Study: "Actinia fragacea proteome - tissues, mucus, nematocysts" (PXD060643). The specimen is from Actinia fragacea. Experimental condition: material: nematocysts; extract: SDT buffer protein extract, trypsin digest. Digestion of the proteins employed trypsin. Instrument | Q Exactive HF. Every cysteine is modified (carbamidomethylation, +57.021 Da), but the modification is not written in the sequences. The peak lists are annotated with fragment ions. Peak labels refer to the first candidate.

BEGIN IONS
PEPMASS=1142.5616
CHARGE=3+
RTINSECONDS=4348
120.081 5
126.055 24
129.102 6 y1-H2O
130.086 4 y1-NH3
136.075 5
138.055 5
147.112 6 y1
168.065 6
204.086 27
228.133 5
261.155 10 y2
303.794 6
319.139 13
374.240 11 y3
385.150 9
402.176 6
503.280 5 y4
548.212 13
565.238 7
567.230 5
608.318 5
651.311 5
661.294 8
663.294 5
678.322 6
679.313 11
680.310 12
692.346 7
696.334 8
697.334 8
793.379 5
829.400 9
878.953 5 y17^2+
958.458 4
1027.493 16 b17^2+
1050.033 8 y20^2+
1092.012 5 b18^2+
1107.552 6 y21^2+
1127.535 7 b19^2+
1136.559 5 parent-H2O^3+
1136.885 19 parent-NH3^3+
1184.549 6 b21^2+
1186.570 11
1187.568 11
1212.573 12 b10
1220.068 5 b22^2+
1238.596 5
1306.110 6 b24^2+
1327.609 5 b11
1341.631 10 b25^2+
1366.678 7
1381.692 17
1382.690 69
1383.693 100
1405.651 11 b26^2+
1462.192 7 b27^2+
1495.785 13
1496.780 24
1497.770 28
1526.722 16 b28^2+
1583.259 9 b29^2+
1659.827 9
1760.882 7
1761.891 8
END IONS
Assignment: ARQELEQELDDLNDRLDEAGGATAAQLELNK
Estimated probability: 0.99
Other candidates: none
Molecular formula: C141H233N43O56; Mass error: -2.2 ppm; Matched intensity: 27%; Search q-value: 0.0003; Observed mass: 3424.663 Da; Order not fixed by the main ion series: A1-D10, L12-D14, R15-D17, T23-A24